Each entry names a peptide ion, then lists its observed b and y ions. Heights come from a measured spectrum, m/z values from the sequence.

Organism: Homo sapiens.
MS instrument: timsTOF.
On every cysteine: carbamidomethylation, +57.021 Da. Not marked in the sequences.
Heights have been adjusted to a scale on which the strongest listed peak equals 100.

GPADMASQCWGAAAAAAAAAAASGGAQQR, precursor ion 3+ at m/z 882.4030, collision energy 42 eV
303.178 / 33.6% <y2>
423.215 / 36.6% <y9++>
431.236 / 58.3% <y3>
472.186 / 31.9% <b5>
502.273 / 32.3% <y4>
543.223 / 20.4% <b6>
559.295 / 40.4% <y5>
616.316 / 62.5% <y6>
703.348 / 100.0% <y7>
758.314 / 23.8% <b8>
774.385 / 60.4% <y8>
845.422 / 55.3% <y9>
916.460 / 97.0% <y10>
918.344 / 14.5% <b9>
987.497 / 28.5% <y11>
1058.534 / 28.5% <y12>
1104.424 / 14.9% <b10>
1129.571 / 31.1% <y13>
1161.445 / 17.9% <b11>
1200.608 / 11.5% <y14>
1232.482 / 20.4% <b12>
1271.645 / 19.6% <y15>
1303.519 / 16.6% <b13>
1374.557 / 28.5% <b14>
1445.594 / 28.5% <b15>

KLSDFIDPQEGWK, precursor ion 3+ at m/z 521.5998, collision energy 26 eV
372.687 / 79.3% <y6++>
430.201 / 44.3% <y7++>
444.245 / 24.1% <b4>
519.256 / 43.1% <y4>
591.314 / 100.0% <b5>
647.315 / 41.9% <y5>
661.307 / 25.3% <y11++>
704.398 / 86.2% <b6>
744.367 / 79.9% <y6>
819.425 / 63.8% <b7>
859.394 / 54.0% <y7>

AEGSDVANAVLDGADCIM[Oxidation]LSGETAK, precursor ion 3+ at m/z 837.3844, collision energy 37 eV
258.108 / 12.9% <b3>
319.198 / 37.9% <y3>
345.140 / 18.0% <b4>
448.240 / 11.1% <y4>
460.167 / 22.2% <b5>
505.262 / 91.6% <y5>
559.236 / 38.1% <b6>
592.294 / 100.0% <y6>
630.273 / 19.5% <b7>
684.810 / 22.6% <y13++>
705.378 / 89.6% <y7>
744.316 / 39.0% <b8>
815.353 / 42.1% <b9>
914.421 / 16.6% <b10>
1027.505 / 21.3% <b11>
1125.528 / 20.4% <y10>
1142.532 / 17.3% <b12>
1155.533 / 9.8% <y23++>
1199.554 / 13.3% <b13>
1270.591 / 12.9% <b14>
1385.618 / 8.9% <b15>
1545.649 / 18.8% <b16>
1658.733 / 6.9% <b17>

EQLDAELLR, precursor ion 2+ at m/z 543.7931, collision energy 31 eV
258.108 / 19.2% <b2>
288.203 / 18.1% <y2>
371.193 / 11.2% <b3>
401.287 / 29.9% <y3>
530.330 / 26.1% <y4>
601.367 / 100.0% <y5>
686.299 / 7.8% <b6>
716.394 / 63.4% <y6>
829.478 / 43.8% <y7>
957.536 / 8.0% <y8>